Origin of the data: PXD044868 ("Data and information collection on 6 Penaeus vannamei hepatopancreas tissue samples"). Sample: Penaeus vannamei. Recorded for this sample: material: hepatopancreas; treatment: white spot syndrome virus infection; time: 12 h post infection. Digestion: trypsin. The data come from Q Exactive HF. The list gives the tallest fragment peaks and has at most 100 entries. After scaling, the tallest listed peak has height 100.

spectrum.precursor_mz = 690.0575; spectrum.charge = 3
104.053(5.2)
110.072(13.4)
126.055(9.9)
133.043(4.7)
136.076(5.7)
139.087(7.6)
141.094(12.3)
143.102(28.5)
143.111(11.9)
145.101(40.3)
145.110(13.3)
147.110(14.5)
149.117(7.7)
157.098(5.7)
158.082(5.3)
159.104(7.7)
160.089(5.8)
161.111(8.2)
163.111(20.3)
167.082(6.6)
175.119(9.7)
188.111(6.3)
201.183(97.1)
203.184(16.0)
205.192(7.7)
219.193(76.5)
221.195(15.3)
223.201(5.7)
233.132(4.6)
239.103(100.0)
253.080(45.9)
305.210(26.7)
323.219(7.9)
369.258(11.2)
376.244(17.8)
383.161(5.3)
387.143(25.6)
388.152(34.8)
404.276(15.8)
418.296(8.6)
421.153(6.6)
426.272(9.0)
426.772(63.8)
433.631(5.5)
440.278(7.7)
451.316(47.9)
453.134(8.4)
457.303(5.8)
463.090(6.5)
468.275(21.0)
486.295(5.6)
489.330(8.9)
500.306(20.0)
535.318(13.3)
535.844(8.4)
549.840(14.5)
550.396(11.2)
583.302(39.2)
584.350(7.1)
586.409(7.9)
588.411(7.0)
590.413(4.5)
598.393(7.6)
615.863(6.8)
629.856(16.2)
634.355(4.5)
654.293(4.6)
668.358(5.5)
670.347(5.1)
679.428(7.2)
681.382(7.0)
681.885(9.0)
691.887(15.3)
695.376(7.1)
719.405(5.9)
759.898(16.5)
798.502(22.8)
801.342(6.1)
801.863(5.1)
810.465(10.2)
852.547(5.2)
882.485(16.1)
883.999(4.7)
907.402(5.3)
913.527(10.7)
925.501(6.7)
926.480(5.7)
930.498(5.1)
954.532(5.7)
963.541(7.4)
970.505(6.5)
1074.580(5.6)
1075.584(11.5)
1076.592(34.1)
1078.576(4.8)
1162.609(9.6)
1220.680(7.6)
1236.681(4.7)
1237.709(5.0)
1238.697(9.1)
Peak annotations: y1 at 451.316; y5 at 810.465; b2 at 852.547; b2++ at 426.772; b3++ at 500.306; b4++ at 549.840; b5++ at 629.856; immonium C(cam) at 133.043; cleaved tag at 305.210
Top hit: (+304.21)-DK(+304.21)FVC(+57.02)SASNK(+304.21)
How sure: possible
Also possible: none found